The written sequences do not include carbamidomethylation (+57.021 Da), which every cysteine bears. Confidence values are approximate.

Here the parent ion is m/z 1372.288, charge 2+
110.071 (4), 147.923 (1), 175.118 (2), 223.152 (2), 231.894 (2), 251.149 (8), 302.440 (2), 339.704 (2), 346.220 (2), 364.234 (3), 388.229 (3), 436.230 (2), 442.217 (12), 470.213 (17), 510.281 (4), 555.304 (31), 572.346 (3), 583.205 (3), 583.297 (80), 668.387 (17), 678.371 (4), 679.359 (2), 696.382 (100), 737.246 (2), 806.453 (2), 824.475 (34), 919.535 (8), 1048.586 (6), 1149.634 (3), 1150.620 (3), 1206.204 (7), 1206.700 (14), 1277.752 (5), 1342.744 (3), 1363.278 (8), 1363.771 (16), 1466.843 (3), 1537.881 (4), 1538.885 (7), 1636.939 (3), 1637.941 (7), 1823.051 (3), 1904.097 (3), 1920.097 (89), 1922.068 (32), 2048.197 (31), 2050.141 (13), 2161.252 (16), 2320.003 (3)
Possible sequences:
1. FGQHLIKPSVVFLKTELSFALVNR | near certain
PTMs: none
Chemical formula: C130H207N33O32
Monoisotopic mass: 2742.5585 Da
Matched intensity: 86%
Cleavages seen: 16 of 23
Peak labels: y_1 +R at 175.118, y_3 +VN at 388.229, y_5 +AL at 572.346, y_7 +SF at 806.453, y_8 +L at 919.535, y_9 +E at 1048.586, y_10 +T at 1149.634, y_13 +FLK at 1537.881, y_14 +V at 1636.939, y_16 +SV at 1823.051, y_17 +P at 1920.097, y_18 +K at 2048.197, y_19 +I at 2161.252, y_21 2+ +HL at 1206.204, b_4 at 470.213, b_5 +L at 583.297, b_6 +I at 696.382, b_7 +K at 824.475, b_11 at 1206.700, b_13 +FL at 1466.843, b_6-H2O at 678.371, b_6-NH3 at 679.359, b_12-H2O 2+ at 668.387, a_4 at 442.217, a_5 at 555.304, parent-H2O 2+ at 1363.278, parent-NH3 2+ at 1363.771, int(HL) at 251.149, int(HLI) at 364.234, int(GQHL) at 436.230, immonium H at 110.071, y_13 iso1 at 1538.885

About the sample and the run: Species of origin: Homo sapiens. Proteins were digested with trypsin. The experiment used HCD for fragmentation.